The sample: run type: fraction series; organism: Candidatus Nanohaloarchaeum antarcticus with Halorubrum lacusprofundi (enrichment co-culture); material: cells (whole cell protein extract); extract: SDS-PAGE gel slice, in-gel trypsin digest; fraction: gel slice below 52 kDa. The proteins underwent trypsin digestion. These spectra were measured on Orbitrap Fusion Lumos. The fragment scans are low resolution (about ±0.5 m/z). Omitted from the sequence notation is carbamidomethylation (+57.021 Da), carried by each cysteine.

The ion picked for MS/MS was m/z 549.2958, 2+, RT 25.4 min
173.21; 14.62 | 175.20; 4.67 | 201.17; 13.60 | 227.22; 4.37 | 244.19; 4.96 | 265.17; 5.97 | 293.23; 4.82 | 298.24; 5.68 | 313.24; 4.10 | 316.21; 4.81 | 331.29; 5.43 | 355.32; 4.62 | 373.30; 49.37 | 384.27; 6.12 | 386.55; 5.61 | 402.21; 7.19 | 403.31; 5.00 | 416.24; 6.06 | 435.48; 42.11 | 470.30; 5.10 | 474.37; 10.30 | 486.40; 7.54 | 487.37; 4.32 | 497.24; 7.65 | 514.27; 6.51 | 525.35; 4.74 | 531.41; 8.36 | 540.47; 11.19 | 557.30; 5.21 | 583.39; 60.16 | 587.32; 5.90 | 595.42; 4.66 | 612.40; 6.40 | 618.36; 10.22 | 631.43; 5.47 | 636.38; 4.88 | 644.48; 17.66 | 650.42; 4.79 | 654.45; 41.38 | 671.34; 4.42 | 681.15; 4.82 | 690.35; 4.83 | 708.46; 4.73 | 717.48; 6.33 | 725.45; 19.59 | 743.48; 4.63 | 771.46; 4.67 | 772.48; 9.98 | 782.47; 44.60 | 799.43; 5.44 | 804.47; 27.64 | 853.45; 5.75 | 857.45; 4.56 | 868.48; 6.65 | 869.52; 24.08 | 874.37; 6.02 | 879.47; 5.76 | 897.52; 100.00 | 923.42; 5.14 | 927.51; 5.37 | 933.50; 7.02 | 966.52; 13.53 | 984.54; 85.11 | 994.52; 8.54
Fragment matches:
373.30 y3 +PEK
486.40 y4 +L
583.39 y5 +P
654.45 y6 +A
782.47 y8 +GA
897.52 y9 +D
984.54 y10 +S
201.17 b2 +LS
316.21 b3 +D
612.40 b7
636.38 y6-H2O
708.46 y7-NH3
879.47 y9-H2O
966.52 y10-H2O
298.24 b3-H2O
497.24 b6-H2O
804.47 b9-H2O
933.50 b10-H2O
173.21 a2
416.24 a5
725.45 y7 or b8
540.47 p-H2O²⁺
Putative IDs: {"LSDGAAPLPEK": "99%"}
PTMs: none | Theoretical neutral mass: 1096.5764 Da | Share of listed intensity explained: 64% | Bond coverage: 7 of 10 | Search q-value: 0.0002 | Precursor neutral mass: 1096.577 Da | Residues whose order the peaks leave open: G4-A5, P9-K11